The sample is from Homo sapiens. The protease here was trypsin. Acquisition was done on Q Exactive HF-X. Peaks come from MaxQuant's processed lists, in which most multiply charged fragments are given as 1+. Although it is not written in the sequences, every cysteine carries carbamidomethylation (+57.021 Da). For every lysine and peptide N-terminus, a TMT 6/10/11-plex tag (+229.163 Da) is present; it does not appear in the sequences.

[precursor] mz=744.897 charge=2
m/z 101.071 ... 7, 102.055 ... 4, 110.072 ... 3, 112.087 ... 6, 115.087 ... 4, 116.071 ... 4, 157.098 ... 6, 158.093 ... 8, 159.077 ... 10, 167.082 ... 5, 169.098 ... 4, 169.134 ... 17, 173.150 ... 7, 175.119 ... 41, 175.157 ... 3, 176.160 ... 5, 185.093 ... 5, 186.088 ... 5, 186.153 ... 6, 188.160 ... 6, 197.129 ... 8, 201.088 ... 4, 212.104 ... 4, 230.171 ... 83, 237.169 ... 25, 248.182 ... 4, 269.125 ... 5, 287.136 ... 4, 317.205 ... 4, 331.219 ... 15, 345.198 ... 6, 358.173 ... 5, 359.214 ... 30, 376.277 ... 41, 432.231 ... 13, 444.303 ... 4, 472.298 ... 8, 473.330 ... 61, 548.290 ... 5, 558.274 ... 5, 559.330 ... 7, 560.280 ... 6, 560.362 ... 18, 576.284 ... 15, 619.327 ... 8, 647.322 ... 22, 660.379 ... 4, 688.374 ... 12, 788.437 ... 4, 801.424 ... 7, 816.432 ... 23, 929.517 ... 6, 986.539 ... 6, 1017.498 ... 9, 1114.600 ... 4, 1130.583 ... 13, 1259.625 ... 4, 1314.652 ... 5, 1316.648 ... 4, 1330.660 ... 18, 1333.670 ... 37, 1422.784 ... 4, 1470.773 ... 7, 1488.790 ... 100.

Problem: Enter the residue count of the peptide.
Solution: The peptide is 11 residues long.

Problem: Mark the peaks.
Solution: Q immonium = 101.071; E immonium = 102.055; R-NH3 immonium = 112.087; y1-NH3 = 158.093; y1 = 175.119; whole tag = 230.171; y2-NH3 = 287.136; a1 = 331.219; y3-NH3 = 358.173; b1 = 359.214; a2 = 444.303; b2 = 472.298; b3 = 559.330; y5 = 560.280; a4 = 660.379; b4 = 688.374; a5 = 788.437; y7 = 801.424; b5 = 816.432; b6 = 929.517; b7 = 986.539; y9 = 1017.498; b8 = 1114.600; y10 = 1130.583; parent = 1488.790

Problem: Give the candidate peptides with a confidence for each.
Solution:
1. ELSEQLGQAER	99%

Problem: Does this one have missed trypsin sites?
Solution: Zero.

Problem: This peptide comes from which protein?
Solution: Epiplakin (EPPK1, P58107), residues 1312 to 1322.